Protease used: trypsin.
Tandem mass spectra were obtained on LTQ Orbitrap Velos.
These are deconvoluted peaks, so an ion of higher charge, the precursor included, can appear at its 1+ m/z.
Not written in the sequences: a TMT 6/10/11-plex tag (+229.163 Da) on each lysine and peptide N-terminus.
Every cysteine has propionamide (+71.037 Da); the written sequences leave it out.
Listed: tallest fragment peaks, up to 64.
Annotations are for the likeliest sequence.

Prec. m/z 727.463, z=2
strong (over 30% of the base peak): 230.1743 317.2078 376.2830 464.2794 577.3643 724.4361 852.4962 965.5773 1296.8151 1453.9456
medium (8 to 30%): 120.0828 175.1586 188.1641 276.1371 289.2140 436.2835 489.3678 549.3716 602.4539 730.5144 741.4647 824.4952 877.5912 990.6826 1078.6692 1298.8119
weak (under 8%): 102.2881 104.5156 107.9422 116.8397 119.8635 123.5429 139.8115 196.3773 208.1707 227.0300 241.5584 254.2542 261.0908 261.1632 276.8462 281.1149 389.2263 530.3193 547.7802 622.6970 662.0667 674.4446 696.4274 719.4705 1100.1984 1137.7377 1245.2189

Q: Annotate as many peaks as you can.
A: 230.1743 -> whole tag, 852.4962 -> b5, 577.3643 -> b3, 464.2794 -> b2, 1453.9456 -> parent, 376.2830 -> y1, 724.4361 -> b4, 317.2078 -> b1, 965.5773 -> b6, 489.3678 -> y2, 877.5912 -> y5, 602.4539 -> y3, 436.2835 -> a2, 730.5144 -> y4, 549.3716 -> a3, 289.2140 -> a1, 824.4952 -> a5, 276.1371 -> internal FQ, 1078.6692 -> b7, 120.0828 -> Imm-F, 1137.7377 -> y7, 261.1632 -> internal FL, 389.2263 -> internal LFQ

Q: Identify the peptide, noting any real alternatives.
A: SFLFQLLK (99%)